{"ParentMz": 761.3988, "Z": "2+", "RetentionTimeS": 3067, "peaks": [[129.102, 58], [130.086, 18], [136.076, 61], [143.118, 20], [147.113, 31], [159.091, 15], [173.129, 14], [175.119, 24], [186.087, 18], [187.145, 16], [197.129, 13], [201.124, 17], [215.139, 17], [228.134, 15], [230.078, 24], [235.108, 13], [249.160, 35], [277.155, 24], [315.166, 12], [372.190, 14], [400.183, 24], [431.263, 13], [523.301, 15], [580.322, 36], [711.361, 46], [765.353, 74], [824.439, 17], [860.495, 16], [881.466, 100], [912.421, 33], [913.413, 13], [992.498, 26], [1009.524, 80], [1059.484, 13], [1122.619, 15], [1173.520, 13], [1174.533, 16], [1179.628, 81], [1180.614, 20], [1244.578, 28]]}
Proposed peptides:
  DGGIGIQGIMGPPGPR	99%
Precursor mass error: +4.0 ppm; Share of listed intensity explained: 47%; Order not fixed by the main ion series: D1-G3, P12-P15
What each peak is:
- y1, 175.119
- QG internal, 186.087
- GGI internal, 228.134
- b3, 230.078
- a5, 372.190
- b5, 400.183
- y5, 523.301
- y6, 580.322
- y7, 711.361
- y8, 824.439
- y9, 881.466
- y10-NH3, 992.498
- y10, 1009.524
- y11, 1122.619
- y12, 1179.628

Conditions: Recorded for this sample: organism: Pseudodiploria strigosa; material: coral nubbin (tissue with skeleton). Proteins were cut into peptides with trypsin. Acquired on Orbitrap Fusion Lumos.